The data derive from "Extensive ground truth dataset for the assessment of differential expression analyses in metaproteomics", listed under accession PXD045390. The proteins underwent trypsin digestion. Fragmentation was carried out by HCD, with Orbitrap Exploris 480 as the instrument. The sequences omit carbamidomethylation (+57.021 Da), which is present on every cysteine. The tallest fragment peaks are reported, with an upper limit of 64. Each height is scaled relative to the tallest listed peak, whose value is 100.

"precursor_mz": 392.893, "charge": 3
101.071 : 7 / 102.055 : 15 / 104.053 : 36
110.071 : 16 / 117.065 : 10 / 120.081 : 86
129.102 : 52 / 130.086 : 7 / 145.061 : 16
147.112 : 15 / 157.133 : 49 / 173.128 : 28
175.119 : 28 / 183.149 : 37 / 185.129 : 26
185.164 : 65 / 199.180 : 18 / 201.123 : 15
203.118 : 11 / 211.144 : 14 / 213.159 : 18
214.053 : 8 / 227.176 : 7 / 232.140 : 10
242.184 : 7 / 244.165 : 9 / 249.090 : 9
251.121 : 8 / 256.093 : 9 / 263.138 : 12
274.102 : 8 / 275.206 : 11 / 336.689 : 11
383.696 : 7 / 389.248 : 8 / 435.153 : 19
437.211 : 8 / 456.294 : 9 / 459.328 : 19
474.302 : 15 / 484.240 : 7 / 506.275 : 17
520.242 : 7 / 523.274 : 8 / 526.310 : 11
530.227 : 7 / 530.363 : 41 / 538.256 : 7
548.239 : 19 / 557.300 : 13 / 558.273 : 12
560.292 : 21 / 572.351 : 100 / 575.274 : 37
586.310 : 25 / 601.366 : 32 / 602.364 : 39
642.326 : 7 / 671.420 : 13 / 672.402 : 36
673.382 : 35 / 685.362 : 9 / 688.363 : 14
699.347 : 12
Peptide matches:
  TM[Oxidation]ADLVAALKK [0.90]
Modified residues: oxidation on M2 | Chemical formula: C51H93N13O16S | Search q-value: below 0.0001 | Residues whose order the peaks leave open: T1-M2, A3-D4, A8-L9
Explained peaks: 129.102 is y1-H2O | 530.363 is y5 | 104.053 is imm M | 459.328 is y4 | 548.239 is b5 | 435.153 is b4 | 147.112 is y1 | 275.206 is y2 | 249.090 is b2 | 520.242 is a5 | 530.227 is b5-H2O | 130.086 is y1-NH3 | 484.240 is b5-CH4SO